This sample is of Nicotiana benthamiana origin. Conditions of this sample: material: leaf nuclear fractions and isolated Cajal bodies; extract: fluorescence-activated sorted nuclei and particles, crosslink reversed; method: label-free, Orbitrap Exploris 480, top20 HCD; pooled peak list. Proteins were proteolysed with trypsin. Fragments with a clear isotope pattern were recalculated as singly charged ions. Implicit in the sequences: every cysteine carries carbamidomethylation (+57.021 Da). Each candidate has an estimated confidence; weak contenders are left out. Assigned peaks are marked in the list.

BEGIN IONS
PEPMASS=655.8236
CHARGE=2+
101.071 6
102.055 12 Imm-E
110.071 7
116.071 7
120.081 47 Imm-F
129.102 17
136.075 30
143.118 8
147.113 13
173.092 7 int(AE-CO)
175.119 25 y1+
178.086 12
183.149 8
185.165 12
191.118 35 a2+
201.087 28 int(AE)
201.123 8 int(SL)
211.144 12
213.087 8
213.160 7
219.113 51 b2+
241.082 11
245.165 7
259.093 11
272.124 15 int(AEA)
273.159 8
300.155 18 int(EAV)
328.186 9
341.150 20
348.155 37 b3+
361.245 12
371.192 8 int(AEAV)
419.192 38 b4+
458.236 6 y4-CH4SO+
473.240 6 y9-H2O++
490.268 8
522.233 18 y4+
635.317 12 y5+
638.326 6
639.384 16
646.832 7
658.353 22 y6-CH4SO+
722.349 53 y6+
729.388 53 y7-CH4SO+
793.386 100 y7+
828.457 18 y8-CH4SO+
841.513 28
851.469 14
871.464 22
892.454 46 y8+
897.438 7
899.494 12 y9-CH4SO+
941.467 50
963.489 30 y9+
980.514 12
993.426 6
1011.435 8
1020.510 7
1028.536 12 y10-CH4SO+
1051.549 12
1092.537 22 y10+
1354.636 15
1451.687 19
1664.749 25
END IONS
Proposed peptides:
1. FAEAVASLAM[+15.9949]ER	firm, 99%
Mods: oxidation on M10 | Formula: C56H91N15O19S | Calculated monoisotopic mass: 1309.6336 Da | Intensity explained: 60% | Measured neutral mass: 1309.633 Da | Residues the ladder does not order: F1-A2, A9-E11